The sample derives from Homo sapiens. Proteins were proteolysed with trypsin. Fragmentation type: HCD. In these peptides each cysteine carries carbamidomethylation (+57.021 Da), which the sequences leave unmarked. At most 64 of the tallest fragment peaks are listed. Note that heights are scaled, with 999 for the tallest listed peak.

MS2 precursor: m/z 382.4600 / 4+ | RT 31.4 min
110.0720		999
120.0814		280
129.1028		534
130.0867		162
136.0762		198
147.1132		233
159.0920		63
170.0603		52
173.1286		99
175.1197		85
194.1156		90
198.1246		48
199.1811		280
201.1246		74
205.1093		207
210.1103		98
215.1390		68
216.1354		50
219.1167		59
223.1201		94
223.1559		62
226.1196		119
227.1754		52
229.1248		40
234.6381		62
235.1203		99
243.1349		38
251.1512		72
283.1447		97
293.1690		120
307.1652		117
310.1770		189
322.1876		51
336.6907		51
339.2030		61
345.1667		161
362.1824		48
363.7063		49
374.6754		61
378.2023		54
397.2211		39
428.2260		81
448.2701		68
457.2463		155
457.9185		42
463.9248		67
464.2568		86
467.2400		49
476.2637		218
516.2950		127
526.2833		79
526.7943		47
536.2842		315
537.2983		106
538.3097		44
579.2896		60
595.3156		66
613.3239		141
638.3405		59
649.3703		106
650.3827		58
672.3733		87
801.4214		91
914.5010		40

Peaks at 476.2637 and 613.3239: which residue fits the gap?
The separation is 137.0602, consistent with histidine (H) at residue mass 137.0589.

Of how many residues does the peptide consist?
Length: 12 residues.

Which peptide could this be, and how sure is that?
HPQLHIESKFYK (0.99)

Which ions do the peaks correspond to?
110.0720 [Imm-H], 120.0814 [Imm-F], 129.1028 [y1-H2O], 130.0867 [y1-NH3], 136.0762 [Imm-Y], 147.1132 [y1], 198.1246 [int(PQ-CO)], 205.1093 [b5^3], 215.1390 [int(IE-CO)], 216.1354 [int(SK)], 223.1559 [int(LH-CO)], 226.1196 [int(PQ)], 229.1248 [y3^2], 235.1203 [b2], 243.1349 [int(IE)], 251.1512 [int(LH)], 307.1652 [b5^2], 310.1770 [y2], 336.6907 [y5^2], 339.2030 [int(PQL)], 345.1667 [b3-H2O], 363.7063 [b6^2], 378.2023 [prec-NH3^4], 428.2260 [b7^2], 448.2701 [a4], 457.2463 [y3], 463.9248 [y11^3], 464.2568 [y11^3 isotope], 476.2637 [b4], 526.2833 [y8^2], 595.3156 [b5-H2O], 613.3239 [b5], 638.3405 [y10-NH3^2], 672.3733 [y5], 801.4214 [y6], 914.5010 [y7]

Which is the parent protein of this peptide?
Casein kinase I isoform epsilon (CSNK1E, P49674), residues 46 to 57.

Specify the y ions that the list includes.
y1, y2, y3, y5, y6, y7, y8 and y11.